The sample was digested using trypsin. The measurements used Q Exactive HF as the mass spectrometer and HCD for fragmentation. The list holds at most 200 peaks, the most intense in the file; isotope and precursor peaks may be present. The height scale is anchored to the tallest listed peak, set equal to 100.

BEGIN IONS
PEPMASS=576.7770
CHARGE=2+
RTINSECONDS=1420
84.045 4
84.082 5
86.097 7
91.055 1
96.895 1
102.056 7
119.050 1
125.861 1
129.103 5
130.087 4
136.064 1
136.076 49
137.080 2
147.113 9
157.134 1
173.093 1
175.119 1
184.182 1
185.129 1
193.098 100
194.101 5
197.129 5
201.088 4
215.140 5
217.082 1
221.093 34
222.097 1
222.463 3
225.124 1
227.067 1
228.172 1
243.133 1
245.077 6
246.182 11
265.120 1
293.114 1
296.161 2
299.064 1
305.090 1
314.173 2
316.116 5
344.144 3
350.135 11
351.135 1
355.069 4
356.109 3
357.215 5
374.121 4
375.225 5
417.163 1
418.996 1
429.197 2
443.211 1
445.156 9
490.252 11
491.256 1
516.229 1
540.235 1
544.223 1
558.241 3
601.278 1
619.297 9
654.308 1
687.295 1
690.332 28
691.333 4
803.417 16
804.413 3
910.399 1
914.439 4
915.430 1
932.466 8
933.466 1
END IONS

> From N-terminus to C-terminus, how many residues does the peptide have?
The peptide is 10 residues long.

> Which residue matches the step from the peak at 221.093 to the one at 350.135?
Gap of 129.042 observed, consistent with residue mass 129.043 for glutamate (E).

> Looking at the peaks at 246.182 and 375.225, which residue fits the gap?
Subtraction gives 129.043, which matches the residue mass of glutamate (E) (129.043).

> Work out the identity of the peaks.
147.113 [y1] | 246.182 [y2] | 375.225 [y3] | 490.252 [y4] | 619.297 [y5] | 690.332 [y6] | 803.417 [y7] | 932.466 [y8] | 221.093 [b2] | 350.135 [b3] | 129.103 [y1-H2O] | 130.087 [y1-NH3] | 228.172 [y2-H2O] | 357.215 [y3-H2O] | 601.278 [y5-H2O] | 915.430 [y8-NH3] | 193.098 [a2] | 157.134 [internal LA-CO] | 173.093 [internal AE-CO] | 185.129 [internal LA] | 201.088 [internal AE] | 215.140 [internal EL-CO] | 217.082 [internal ED-CO] | 225.124 [internal EL-H2O] | 227.067 [internal ED-H2O] | 243.133 [internal EL] | 245.077 [internal ED] | 265.120 [internal YE-CO] | 293.114 [internal YE] | 296.161 [internal ELA-H2O] | 314.173 [internal ELA] | 316.116 [internal AED] | 344.144 [internal DEV] | 356.109 [internal EDE-H2O] | 374.121 [internal EDE] | 429.197 [internal LAED] | 445.156 [internal AEDE] | 84.045 [Imm-E-H2O] | 84.082 [Imm-K-NH3] | 86.097 [Imm-L/I] | 102.056 [Imm-E] | 136.076 [Imm-Y] | 137.080 [Imm-Y M+1] | 194.101 [a2 M+1] | 222.097 [b2 M+1] | 491.256 [y4 M+1] | 691.333 [y6 M+1] | 933.466 [y8 M+1]

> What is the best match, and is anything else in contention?
GYELAEDEVK (99%)